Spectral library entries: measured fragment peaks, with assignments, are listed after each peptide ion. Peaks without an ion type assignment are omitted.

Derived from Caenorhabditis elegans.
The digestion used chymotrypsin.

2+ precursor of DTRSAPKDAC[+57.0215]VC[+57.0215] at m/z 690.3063
133.043   171 imm C(cam); 159.076   43 SA internal; 179.048   725 y1;
187.072   63 DA internal; 189.087   65 a2; 226.155   98 PK internal;
232.075   150 AC[+57.0215] internal; 258.156   46 TR internal; 260.106   162 y2-H2O;
278.117   354 y2; 331.143   45 AC[+57.0215]V internal; 347.102   204 DAC[+57.0215] internal;
369.697   66 b7-H2O++; 373.183   94 b3; 378.704   76 b7++;
412.220   60 APKD internal; 416.225   194 TRSA internal; 438.148   74 y3;
460.216   93 b4; 503.258   184 a5; 531.253   967 b5;
572.250   240 PKDAC[+57.0215] internal; 628.307   76 b6; 671.321   143 PKDAC[+57.0215]V internal;
681.798   50 p-NH3++; 756.400   548 b7; 849.359   128 y7;
853.419   180 b8-H2O; 871.428   1000 b8; 942.464   328 b9;
1074.501   229 a10; 1102.494   289 b10; 1173.570   575 a11;
1201.560   59 b11; 1264.577   235 y11
Assignment confidence: firm

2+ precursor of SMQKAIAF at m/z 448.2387
101.071   103 imm Q; 104.053   53 imm M; 120.081   589 imm F;
157.134   52 AI-CO internal; 166.086   1000 y1; 185.129   81 AI internal;
191.085   611 a2; 200.140   20 KA internal; 219.080   159 b2;
219.113   24 y2-H2O; 237.124   246 y2; 256.166   28 AIA internal;
257.161   113 QK internal; 260.107   50 MQ internal; 273.639   13 b5++;
313.224   63 KAI internal; 328.198   208 QKA internal; 329.128   23 b3-H2O;
347.139   153 b3; 350.208   15 y3; 384.261   103 KAIA internal;
441.283   79 QKAI internal; 459.239   46 MQKA internal; 475.234   85 b4;
518.276   73 a5; 528.260   221 b5-H2O; 546.271   401 b5;
549.340   68 y5; 631.360   74 a6; 641.341   16 b6-H2O;
659.355   62 b6; 677.398   36 y6; 730.391   19 b7
Assignment confidence: firm

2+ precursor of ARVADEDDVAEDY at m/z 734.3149
136.076   141 imm Y; 171.112   27 VA internal; 173.092   46 AE-CO internal;
182.081   248 y1; 201.087   100 AE internal; 211.120   23 b2-NH3;
227.066   48 DE-H2O internal; 228.146   21 b2; 245.077   57 DE internal;
279.098   35 y2-H2O; 297.108   161 y2; 300.155   19 VAE internal;
316.114   72 ADE internal; 398.253   25 b4; 436.692   28 b8++;
513.279   186 b5; 642.322   54 b6; 757.348   111 b7;
854.365   27 b8-H2O; 872.375   1000 b8; 943.443   25 a9;
971.445   203 b9; 1014.486   158 a10; 1042.480   199 b10;
1143.530   141 a11; 1171.522   151 b11; 1286.551   120 b12
Assignment confidence: firm

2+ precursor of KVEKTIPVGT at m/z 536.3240
102.055   208 y1-H2O; 120.065   249 y1; 159.076   1000 y2-H2O;
177.087   240 y2; 258.145   302 y3-H2O; 355.198   329 y4-H2O;
357.212   210 b3; 373.208   864 y4; 389.746   173 b7-H2O++;
398.749   149 b7++; 448.285   267 b8++; 485.309   234 b4;
671.445   173 a6; 681.430   177 b6-H2O; 699.438   471 b6;
844.479   188 y8
Assignment confidence: firm